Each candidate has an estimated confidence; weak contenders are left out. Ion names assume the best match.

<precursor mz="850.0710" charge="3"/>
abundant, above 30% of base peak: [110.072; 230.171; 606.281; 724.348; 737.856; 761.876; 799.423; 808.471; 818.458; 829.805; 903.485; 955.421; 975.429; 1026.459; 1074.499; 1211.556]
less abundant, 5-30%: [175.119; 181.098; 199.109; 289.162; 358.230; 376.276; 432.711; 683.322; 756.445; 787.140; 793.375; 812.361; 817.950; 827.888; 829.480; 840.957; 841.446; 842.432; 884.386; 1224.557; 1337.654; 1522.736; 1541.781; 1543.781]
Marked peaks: 175.12 y1, 289.16 y2, 683.32 y5, 812.36 y6, 975.43 y7, 1074.50 y8, 1211.56 y9, 606.28 y9^2, 1522.74 y12, 761.88 y12^2, 724.35 b4, 884.39 b5, 955.42 b6, 1026.46 b7, 1224.56 b9, 1337.65 b10, 737.86 b11^2, 181.10 PT-H2O internal, 199.11 PT internal, 110.07 H immonium, 230.17 tag ion
Top hit: [+229.1629]-FTMDC[+57.0215]AAPTIHVYEQHENR
Chance of being right: 99%
Modified residues: a TMT 6/10/11-plex tag on the N-terminus and carbamidomethylation on C5
Matched intensity: 56%
Bonds covered: 12 of 18
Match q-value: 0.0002
Source protein: ER membrane protein complex subunit 8 (Emc8, Q5FVL2)
Order taken from the database: F1-D4, P8-T9, Q15-E17

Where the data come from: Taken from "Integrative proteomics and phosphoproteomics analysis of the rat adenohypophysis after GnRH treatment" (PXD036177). The specimen is from Rattus norvegicus. Recorded for this sample: material: adenohypophysis; multiplexed conditions: negative control and GnRH (gonadorelin) treated. Cleaved with trypsin. Mass spectrometer Q Exactive HF, fragmentation HCD.